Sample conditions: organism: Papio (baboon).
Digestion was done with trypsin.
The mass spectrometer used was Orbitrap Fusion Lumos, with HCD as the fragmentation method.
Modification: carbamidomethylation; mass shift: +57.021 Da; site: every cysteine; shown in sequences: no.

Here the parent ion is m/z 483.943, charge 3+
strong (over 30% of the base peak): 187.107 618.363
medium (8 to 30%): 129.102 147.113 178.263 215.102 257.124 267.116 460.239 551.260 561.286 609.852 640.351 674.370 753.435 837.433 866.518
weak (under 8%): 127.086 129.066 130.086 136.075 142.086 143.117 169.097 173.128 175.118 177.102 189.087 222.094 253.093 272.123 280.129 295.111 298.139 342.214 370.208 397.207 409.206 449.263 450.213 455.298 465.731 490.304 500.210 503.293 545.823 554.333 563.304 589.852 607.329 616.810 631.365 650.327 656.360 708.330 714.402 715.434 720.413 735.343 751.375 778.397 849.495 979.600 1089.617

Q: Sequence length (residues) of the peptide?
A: Peptide length = 13 residues.

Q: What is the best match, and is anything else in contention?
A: DVGAQILLHNNKK (confidence 99%)

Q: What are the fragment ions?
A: {"a_2": 187.11, "y_11++": 618.36, "y_7": 866.52, "y_5": 640.35, "y_6": 753.44, "b_2": 215.10, "internal GAQ": 257.12, "y_1-H2O": 129.10, "y_11-NH3++": 609.85, "y_1": 147.11, "internal GAQI": 370.21, "y_8": 979.60, "y_9-NH3++": 545.82, "y_1-NH3": 130.09, "y_4": 503.29, "internal GA": 129.07, "y_10++": 589.85, "b_3": 272.12, "y_9++": 554.33, "y_8++": 490.30, "y_7-NH3": 849.50}
Probably mixed in: MYLTPSEK, charge 2, m/z 484.74; its peaks: b_2 295.11, y_4 460.24, y_5 561.29, y_6 674.37, y_7 837.43